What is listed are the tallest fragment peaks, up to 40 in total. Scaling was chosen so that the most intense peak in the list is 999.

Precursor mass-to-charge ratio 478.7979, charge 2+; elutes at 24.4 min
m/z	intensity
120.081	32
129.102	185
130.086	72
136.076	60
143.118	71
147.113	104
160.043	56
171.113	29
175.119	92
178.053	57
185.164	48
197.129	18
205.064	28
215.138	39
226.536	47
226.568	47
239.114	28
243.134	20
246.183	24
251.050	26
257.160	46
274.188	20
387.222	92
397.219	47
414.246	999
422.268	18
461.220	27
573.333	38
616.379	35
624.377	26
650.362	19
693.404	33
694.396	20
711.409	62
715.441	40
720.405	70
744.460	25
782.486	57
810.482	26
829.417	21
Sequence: RISGPLSVK
Estimated confidence: 95%
Lower-ranked matches: none close
Modified residues: none
Precursor error: -0.2 ppm
Intensity explained: 60%
Cleavages seen: 4 of 8
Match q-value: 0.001
Organism: Fervidobacterium pennivorans
Ion assignments:
120.081	32	?
129.102	185	y1-H2O
130.086	72	y1-NH3
136.076	60	?
143.118	71	?
147.113	104	y1
160.043	56	?
171.113	29	?
175.119	92	?
178.053	57	?
185.164	48	?
197.129	18	?
205.064	28	?
215.138	39	y4-NH3++
226.536	47	?
226.568	47	?
239.114	28	?
243.134	20	?
246.183	24	y2
251.050	26	?
257.160	46	?
274.188	20	?
387.222	92	?
397.219	47	b4-NH3
414.246	999	b4
422.268	18	?
461.220	27	?
573.333	38	?
616.379	35	?
624.377	26	b6
650.362	19	?
693.404	33	b7-H2O
694.396	20	b7-NH3
711.409	62	b7
715.441	40	?
720.405	70	?
744.460	25	?
782.486	57	y8-H2O
810.482	26	b8
829.417	21	?

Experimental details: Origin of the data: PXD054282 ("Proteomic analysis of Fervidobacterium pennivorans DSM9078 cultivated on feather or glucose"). Biological source: Fervidobacterium pennivorans DSM 9078. Sample conditions: strain: DSM 9078; genome: CP003260. The enzyme used for digestion was trypsin. MS used: Orbitrap Exploris 480.